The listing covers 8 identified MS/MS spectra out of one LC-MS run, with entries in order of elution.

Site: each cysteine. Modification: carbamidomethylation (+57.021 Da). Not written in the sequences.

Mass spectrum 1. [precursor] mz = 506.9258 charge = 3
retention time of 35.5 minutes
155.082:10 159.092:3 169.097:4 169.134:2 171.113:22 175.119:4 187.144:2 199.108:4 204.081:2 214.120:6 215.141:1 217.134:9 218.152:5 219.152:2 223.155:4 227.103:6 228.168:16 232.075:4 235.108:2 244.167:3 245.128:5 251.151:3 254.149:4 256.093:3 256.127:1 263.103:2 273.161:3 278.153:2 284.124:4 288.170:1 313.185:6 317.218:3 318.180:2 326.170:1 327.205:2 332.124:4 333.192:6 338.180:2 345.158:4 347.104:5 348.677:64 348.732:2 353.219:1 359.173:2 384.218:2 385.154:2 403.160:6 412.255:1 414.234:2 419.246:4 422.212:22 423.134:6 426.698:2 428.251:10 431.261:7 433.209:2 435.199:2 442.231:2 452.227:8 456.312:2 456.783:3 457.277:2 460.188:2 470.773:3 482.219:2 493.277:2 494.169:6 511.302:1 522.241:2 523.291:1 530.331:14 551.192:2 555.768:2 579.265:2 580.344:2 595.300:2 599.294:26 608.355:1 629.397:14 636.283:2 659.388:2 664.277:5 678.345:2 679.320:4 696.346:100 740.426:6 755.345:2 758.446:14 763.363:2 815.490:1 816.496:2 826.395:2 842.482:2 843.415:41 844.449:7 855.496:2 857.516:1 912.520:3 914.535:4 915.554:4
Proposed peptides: {"FDCALGPEVVNVAK": "99%"}
Modified residues: only the fixed ones
Precursor mass error: +0.5 ppm
Bonds covered: 11 of 13
Source protein: Polymeric immunoglobulin receptor (PIGR, A0A9L0T780)
Order not shown by the fragments: F1-D2, A13-K14
Ions assigned: 218.152 [y2] | 235.108 [a2] | 263.103 [b2] | 317.218 [y3] | 414.234 [y4-17] | 419.246 [y8-18^2] | 423.134 [b3] | 428.251 [y8^2] | 431.261 [y4] | 494.169 [b4] | 530.331 [y5] | 629.397 [y6] | 636.283 [a6] | 664.277 [b6] | 740.426 [y7-18] | 758.446 [y7] | 855.496 [y8] | 912.520 [y9]

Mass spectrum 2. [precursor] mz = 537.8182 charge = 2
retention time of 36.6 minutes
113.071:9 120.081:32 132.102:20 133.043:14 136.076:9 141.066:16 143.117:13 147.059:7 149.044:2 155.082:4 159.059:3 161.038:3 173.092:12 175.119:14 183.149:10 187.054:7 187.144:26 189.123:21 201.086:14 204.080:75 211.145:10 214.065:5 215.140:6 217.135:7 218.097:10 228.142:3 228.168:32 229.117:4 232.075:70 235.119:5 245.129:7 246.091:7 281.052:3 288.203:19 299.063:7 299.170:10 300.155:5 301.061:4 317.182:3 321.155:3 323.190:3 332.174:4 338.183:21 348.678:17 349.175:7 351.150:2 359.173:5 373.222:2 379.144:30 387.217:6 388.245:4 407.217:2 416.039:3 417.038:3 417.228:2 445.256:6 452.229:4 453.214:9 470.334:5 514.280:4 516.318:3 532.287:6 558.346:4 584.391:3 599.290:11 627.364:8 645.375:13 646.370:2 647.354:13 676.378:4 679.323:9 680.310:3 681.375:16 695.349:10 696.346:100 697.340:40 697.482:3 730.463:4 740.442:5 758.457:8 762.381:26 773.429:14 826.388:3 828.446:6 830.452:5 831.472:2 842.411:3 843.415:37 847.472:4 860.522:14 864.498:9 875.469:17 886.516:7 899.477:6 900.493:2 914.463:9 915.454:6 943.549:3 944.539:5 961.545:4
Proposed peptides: {"LPPHLSIQGL": "90%"}
Modified residues: none
Precursor mass error: -1.4 ppm
Bonds covered: 8 of 9
Source protein: Beta-galactosidase (GLB1, A0A3Q2ID54)
Order not shown by the fragments: P3-H4
Ions assigned: 132.102 [y1] | 183.149 [a2] | 189.123 [y2] | 211.145 [b2] | 299.170 [y3-18] | 300.155 [y3-17] | 317.182 [y3] | 323.190 [b6^2] | 445.256 [b4] | 558.346 [b5] | 627.364 [b6-18] | 645.375 [b6] | 730.463 [a7] | 740.442 [b7-18] | 758.457 [b7] | 847.472 [y8-17] | 864.498 [y8] | 886.516 [b8] | 943.549 [b9] | 961.545 [y9]
Another precursor seems to contribute: CAFPFNYR, 2+, precursor 537.74. Ions: 175.119 [y1] | 232.075 [b2] | 338.183 [y2] | 379.144 [b3] | 452.229 [y3] | 696.346 [y5] | 843.415 [y6]

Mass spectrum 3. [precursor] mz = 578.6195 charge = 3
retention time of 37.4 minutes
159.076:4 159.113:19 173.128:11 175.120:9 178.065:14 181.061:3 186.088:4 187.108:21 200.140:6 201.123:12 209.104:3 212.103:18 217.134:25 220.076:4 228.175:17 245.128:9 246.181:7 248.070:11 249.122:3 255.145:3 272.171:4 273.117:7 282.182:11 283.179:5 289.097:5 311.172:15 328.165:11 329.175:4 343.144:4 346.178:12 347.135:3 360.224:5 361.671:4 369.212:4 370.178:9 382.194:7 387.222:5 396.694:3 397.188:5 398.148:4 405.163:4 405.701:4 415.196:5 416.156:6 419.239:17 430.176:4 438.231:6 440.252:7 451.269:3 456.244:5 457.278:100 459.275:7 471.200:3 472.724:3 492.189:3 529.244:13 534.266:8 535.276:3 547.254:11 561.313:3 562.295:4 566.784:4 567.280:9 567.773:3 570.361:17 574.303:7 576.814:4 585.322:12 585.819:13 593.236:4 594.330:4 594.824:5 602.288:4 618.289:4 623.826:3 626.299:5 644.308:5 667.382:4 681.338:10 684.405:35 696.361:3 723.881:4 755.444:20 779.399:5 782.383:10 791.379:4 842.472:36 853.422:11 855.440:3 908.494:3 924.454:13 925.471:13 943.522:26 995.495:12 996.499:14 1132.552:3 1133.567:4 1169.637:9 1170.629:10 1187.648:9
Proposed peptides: {"CQSLLHAAATFDFPR": "99%"}
Modified residues: only the fixed ones
Precursor mass error: +0.7 ppm
Bonds covered: 11 of 14
Source protein: Deoxyribonuclease-1-like 1 (DNASE1L1, F6QK77)
Order not shown by the fragments: C1-Q2, S3-L5
Ions assigned: 175.120 [y1] | 255.145 [y2-17] | 272.171 [y2] | 289.097 [b2] | 361.671 [b6-17^2] | 370.178 [b6^2] | 396.694 [b7-18^2] | 397.188 [b7-17^2] | 405.701 [b7^2] | 419.239 [y3] | 471.200 [b4-18] | 534.266 [y4] | 566.784 [y10^2] | 574.303 [a5] | 602.288 [b5] | 681.338 [y5] | 782.383 [y6] | 853.422 [y7] | 924.454 [y8] | 995.495 [y9] | 996.499 [y9+i] | 1132.552 [y10]
Another precursor seems to contribute: VSISCPFTSANLPNVK, 3+, precursor 578.63. Ions: 187.108 [b2] | 246.181 [y2] | 360.224 [y3] | 387.222 [b4] | 457.278 [y4] | 547.254 [b5] | 570.361 [y5] | 644.308 [b6] | 684.405 [y6] | 755.444 [y7] | 791.379 [b7] | 842.472 [y8] | 943.522 [y9] | 1187.648 [y11]

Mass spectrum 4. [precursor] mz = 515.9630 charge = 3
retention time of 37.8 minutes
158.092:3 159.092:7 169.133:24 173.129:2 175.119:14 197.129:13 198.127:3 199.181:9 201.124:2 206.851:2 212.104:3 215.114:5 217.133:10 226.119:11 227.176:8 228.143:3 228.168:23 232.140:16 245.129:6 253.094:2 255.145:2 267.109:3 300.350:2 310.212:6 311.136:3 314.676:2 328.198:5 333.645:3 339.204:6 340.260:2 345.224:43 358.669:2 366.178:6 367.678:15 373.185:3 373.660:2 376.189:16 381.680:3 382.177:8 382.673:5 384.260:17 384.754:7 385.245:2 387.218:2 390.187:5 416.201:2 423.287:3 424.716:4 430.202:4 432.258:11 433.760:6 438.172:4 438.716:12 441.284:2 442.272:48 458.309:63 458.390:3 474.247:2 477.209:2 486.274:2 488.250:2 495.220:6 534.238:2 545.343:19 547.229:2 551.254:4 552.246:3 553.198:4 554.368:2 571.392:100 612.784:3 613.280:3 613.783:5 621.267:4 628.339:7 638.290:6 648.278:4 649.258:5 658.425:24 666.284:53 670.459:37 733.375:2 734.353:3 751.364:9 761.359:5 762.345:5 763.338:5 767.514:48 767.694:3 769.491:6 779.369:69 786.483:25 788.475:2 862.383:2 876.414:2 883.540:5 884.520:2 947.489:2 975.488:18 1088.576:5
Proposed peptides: {"IDHEGNLPVLLLGR": "99%"}
Modified residues: none
Precursor mass error: -0.2 ppm
Bonds covered: 11 of 13
Source protein: Serine protease HTRA1 (HTRA1, A0A3Q2H9Q8)
Order not shown by the fragments: I1-H3
Ions assigned: 158.092 [y1-17] | 169.133 [int. PV-28] | 175.119 [y1] | 197.129 [int. PV] | 199.181 [int. LL-28] | 201.124 [a2] | 215.114 [y2-17] | 227.176 [int. LL] | 232.140 [y2] | 253.094 [int. DH] | 267.109 [int. HE] | 310.212 [int. LPV] | 328.198 [y3-17] | 333.645 [b6^2] | 340.260 [int. LLL] | 345.224 [y3] | 366.178 [b3] | 384.260 [y7^2] | 390.187 [b7^2] | 430.202 [b8-17^2] | 438.172 [int. HEGN] | 438.716 [b8^2] | 441.284 [y4-17] | 458.309 [y4] | 477.209 [b4-18] | 488.250 [b9^2] | 495.220 [b4] | 552.246 [b5] | 554.368 [y5-17] | 571.392 [y5] | 638.290 [a6] | 648.278 [b6-18] | 649.258 [b6-17] | 666.284 [b6] | 670.459 [y6] | 761.359 [b7-18] | 762.345 [b7-17] | 767.514 [y7] | 779.369 [b7] | 876.414 [b8] | 947.489 [a9] | 975.488 [b9] | 1088.576 [b10]
Another precursor seems to contribute: FPQLLSGIR, 2+, precursor 515.81. Ions: 245.129 [b2] | 373.185 [b3] | 432.258 [y4] | 486.274 [b4] | 545.343 [y5] | 658.425 [y6] | 786.483 [y7] | 883.540 [y8]

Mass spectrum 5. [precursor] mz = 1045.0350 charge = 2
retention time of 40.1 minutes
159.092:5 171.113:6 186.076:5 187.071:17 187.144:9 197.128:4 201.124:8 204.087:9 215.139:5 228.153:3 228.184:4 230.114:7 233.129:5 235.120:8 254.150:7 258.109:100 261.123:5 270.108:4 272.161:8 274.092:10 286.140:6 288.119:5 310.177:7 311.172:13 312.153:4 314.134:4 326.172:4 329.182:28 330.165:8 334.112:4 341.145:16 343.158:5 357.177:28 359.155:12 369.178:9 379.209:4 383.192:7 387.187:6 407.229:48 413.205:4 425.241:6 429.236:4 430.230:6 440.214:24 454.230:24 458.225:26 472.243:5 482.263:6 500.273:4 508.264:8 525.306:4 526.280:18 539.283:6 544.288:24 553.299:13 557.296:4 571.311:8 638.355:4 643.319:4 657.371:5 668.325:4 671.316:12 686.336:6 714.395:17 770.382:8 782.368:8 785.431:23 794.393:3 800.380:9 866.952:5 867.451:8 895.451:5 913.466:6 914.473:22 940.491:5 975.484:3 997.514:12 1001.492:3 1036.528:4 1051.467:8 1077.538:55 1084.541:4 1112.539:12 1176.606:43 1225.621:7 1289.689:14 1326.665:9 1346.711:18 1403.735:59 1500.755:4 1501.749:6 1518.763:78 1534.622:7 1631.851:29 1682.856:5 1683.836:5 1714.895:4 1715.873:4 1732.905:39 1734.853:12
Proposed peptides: {"ADAVTLDGGLVYEAGLHPYK": "99%"}
Modified residues: none
Precursor mass error: +1.3 ppm
Bonds covered: 17 of 19
Source protein: Lactotransferrin (LTF, O77811)
Order not shown by the fragments: A1-D2, Y19-K20
Ions assigned: 171.113 [int. AV] | 187.071 [b2] | 187.144 [int. TL-28] | 197.128 [int. TL-18] | 201.124 [int. VT] | 215.139 [int. TL] | 230.114 [a3] | 233.129 [int. PY-28] | 235.120 [int. HP] | 254.150 [int. AVT-18] | 258.109 [b3] | 261.123 [int. PY] | 272.161 [int. AVT] | 286.140 [int. DAV] | 310.177 [y2] | 329.182 [a4] | 330.165 [int. TLD] | 357.177 [b4] | 379.209 [int. AGLH] | 387.187 [int. DAVT] | 407.229 [y3] | 429.236 [int. VTLD] | 430.230 [a5] | 440.214 [b5-18] | 458.225 [b5] | 526.280 [y4-18] | 544.288 [y4] | 553.299 [b6-18] | 571.311 [b6] | 657.371 [y5] | 668.325 [b7-18] | 686.336 [b7] | 714.395 [y6] | 782.368 [b9-18] | 785.431 [y7] | 800.380 [b9] | 866.952 [y16^2] | 867.451 [y16^2+i] | 895.451 [b10-18] | 913.466 [b10] | 914.473 [y8] | 1036.528 [precursor-17^2] | 1077.538 [y9] | 1176.606 [y10] | 1289.689 [y11] | 1346.711 [y12] | 1403.735 [y13] | 1500.755 [y14-18] | 1501.749 [y14-18+i] | 1518.763 [y14] | 1631.851 [y15] | 1714.895 [y16-18] | 1715.873 [y16-17] | 1732.905 [y16]

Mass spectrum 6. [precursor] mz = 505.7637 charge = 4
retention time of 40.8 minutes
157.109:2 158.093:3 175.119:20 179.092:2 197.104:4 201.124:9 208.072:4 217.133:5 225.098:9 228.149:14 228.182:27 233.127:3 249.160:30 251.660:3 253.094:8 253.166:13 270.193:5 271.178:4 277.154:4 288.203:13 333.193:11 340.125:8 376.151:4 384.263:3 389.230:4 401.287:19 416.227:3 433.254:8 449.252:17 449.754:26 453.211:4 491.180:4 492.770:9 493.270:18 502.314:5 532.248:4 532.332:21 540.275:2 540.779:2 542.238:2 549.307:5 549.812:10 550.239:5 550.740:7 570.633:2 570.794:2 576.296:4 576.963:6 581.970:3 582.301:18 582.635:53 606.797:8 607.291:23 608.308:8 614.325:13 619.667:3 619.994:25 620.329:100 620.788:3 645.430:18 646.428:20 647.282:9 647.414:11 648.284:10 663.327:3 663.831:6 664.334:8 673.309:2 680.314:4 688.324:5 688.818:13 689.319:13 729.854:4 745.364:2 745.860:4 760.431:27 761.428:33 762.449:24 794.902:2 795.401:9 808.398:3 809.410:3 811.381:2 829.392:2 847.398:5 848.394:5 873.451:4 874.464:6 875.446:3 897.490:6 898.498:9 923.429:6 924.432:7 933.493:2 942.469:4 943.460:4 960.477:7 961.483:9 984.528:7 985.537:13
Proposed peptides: {"YLRPYDDISHDLMLLR": "99%"}
Modified residues: none
Precursor mass error: +0.5 ppm
Bonds covered: 15 of 15
Source protein: Kallikrein-1E2 (KLK1E2, Q6H321)
Order not shown by the fragments: none
Ions assigned: 157.109 [y1-18] | 158.093 [y1-17] | 175.119 [y1] | 217.133 [b3^2] | 249.160 [a2] | 270.193 [y2-18] | 271.178 [y2-17] | 277.154 [b2] | 288.203 [y2] | 340.125 [int. SHD] | 376.151 [int. PYD] | 384.263 [y3-17] | 401.287 [y3] | 416.227 [b3-17] | 433.254 [b3] | 449.252 [y7^2] | 453.211 [b7-18^2] | 491.180 [int. PYDD] | 492.770 [y8^2] | 532.248 [int. RPYD] | 532.332 [y4] | 549.307 [y9^2] | 581.970 [y14^3] | 619.667 [y15^3] | 664.334 [y11^2] | 688.324 [b11^2] | 745.860 [y12^2] | 760.431 [y6] | 808.398 [b6] | 897.490 [y7] | 923.429 [b7] | 984.528 [y8]

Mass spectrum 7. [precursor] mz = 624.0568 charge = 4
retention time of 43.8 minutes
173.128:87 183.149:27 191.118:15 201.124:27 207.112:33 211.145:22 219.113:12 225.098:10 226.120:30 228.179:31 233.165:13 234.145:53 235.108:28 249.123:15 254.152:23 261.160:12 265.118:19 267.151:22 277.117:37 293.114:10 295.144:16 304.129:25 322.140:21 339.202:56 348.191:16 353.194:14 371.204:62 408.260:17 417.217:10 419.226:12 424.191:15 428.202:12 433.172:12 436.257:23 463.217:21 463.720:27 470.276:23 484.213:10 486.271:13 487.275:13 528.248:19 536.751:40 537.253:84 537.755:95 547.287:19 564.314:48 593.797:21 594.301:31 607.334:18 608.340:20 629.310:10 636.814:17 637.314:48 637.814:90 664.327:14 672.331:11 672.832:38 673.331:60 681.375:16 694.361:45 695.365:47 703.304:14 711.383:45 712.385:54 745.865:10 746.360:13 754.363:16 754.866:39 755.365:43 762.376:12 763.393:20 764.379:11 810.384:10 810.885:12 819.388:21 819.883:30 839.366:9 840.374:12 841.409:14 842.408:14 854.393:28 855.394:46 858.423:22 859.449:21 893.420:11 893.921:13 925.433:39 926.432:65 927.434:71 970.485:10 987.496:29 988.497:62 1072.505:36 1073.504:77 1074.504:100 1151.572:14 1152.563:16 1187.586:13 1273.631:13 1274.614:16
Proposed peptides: {"GPAPLQFFEYASIFACSHVHSK": "99%"}
Modified residues: only the fixed ones
Precursor mass error: +1.4 ppm
Bonds covered: 15 of 21
Source protein: Metalloproteinase inhibitor 2 (A0A3Q2H3B8)
Order not shown by the fragments: G1-A3, P4-L5, F8-E9, S12-I13, S21-K22
Ions assigned: 226.120 [b3] | 234.145 [y2] | 304.129 [int. YAS-18] | 322.140 [int. YAS] | 339.202 [int. PLQ] | 348.191 [int. SIF] | 353.194 [y3-18] | 371.204 [y3] | 408.260 [a5] | 436.257 [b5] | 463.217 [y8^2] | 470.276 [y4] | 486.271 [int. PLQF] | 528.248 [y9-17^2] | 536.751 [y9^2] | 547.287 [b6-17] | 564.314 [b6] | 607.334 [y5] | 636.814 [y11^2] | 672.331 [y12^2] | 694.361 [y6] | 711.383 [b7] | 854.393 [y7] | 925.433 [y8] | 987.496 [b9] | 1072.505 [y9]

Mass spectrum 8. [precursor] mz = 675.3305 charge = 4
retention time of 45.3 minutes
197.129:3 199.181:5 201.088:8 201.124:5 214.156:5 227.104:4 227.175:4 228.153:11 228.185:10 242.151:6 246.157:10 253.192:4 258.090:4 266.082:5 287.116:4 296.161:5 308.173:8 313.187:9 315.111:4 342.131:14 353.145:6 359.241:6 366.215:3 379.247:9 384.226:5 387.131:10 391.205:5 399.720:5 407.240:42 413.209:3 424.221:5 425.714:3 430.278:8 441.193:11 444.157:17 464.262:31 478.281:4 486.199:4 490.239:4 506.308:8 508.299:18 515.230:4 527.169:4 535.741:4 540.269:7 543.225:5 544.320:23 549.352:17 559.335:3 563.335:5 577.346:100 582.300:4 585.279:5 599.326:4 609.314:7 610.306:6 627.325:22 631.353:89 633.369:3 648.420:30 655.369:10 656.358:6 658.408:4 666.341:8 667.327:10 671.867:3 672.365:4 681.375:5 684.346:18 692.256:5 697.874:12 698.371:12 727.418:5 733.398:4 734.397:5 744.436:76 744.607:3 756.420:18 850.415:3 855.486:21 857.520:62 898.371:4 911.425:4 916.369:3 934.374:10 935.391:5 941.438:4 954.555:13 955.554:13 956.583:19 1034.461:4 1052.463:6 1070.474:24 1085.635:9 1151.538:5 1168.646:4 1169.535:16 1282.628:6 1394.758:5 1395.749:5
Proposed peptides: {"EGDDQFLEVAEAPEDVVVTFPVHR": "90%"}
Modified residues: none
Precursor mass error: +0.2 ppm
Bonds covered: 10 of 23
Source protein: Alpha-1-B glycoprotein (A1BG, F6VJR6)
Order not shown by the fragments: E1-F6, L7-E8, V9-E11, P13-E14, D15-V16, P21-R24
Ions assigned: 508.299 [y4] | 527.169 [b5-18] | 655.369 [y5] | 692.256 [b6] | 697.874 [y12^2] | 698.371 [y12^2+i] | 733.398 [y13^2] | 756.420 [y6] | 855.486 [y7] | 916.369 [b8-18] | 934.374 [b8] | 954.555 [y8] | 955.554 [y8+i] | 1168.646 [y10] | 1394.758 [y12] | 1395.749 [y12+i]
Another precursor seems to contribute: QLAAGWGPCEVLLSNALAR, 3+, precursor 676.02. Ions: 242.151 [b2] | 246.157 [y2] | 313.187 [b3] | 359.241 [y3] | 384.226 [b4] | 430.278 [y4] | 544.320 [y5] | 627.325 [b6] | 631.353 [y6] | 684.346 [b7] | 744.436 [y7] | 857.520 [y8] | 941.438 [b9] | 1070.474 [b10] | 1085.635 [y10] | 1282.628 [b12]

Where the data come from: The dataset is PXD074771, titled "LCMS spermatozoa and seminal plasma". Organism: Equus caballus. Paired proteomic comparison of seminal plasma and spermatozoa fractions obtained from the same ejaculates of adult stallions. The aim is to compare abundance-based functional specialization between the two semen compartments. Ejaculates separated into seminal plasma and sperm pellet; proteins digested and analysed by Vanquish nanoLC with Orbitrap Exploris 240 in DDA mode; Sequest HT search against horse UniProt proteome, 1% FDR. Experimental condition: material: seminal plasma. The protease here was trypsin. The data were collected using HCD fragmentation.